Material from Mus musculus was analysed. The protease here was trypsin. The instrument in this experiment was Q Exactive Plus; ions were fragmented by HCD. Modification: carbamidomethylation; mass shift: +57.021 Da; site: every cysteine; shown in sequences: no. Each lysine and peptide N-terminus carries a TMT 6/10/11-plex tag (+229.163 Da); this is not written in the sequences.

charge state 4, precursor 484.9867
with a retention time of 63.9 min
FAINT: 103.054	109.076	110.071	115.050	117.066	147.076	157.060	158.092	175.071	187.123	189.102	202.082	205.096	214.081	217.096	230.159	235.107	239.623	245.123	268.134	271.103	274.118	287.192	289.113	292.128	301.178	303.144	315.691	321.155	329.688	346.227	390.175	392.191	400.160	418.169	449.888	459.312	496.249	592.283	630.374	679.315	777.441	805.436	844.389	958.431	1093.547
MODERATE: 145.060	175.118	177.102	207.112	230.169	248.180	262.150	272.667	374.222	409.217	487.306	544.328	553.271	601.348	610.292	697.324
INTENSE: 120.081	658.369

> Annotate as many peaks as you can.
115.050 = int(GG), 117.066 = int(SG-CO), 120.081 = imm. F, 145.060 = int(SG), 147.076 = int(SS-CO), 157.060 = int(SS-H2O), 158.092 = y1-NH3, 175.071 = int(SS), 175.118 = y1, 177.102 = int(GF-CO), 202.082 = int(SGG), 205.096 = int(GF), 207.112 = int(FS-CO), 217.096 = int(FS-H2O), 230.169 = intact tag, 235.107 = int(FS), 239.623 = y4-H2O^2, 245.123 = y2-NH3, 262.150 = y2, 268.134 = y5-H2O^2, 274.118 = int(GFS-H2O), 287.192 = b1, 289.113 = int(SSGG), 292.128 = int(GFS), 346.227 = a2, 374.222 = b2, 392.191 = y3-NH3, 409.217 = y3, 459.312 = a3, 487.306 = b3, 496.249 = y4, 544.328 = b4, 553.271 = y5, 592.283 = y6-H2O, 601.348 = b5, 610.292 = y6, 630.374 = a6, 658.369 = b6, 679.315 = y7-H2O, 697.324 = y7, 777.441 = a7, 805.436 = b7, 844.389 = y8, 958.431 = y10, 1093.547 = b11

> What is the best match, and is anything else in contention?
#1 GSLGGGFSSGGFSGGSFSR - very strong

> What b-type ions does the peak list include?
b1, b2, b3, b4, b5, b6, b7 and b11.

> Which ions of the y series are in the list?
y1, y2, y3, y4, y5, y6, y7, y8 and y10.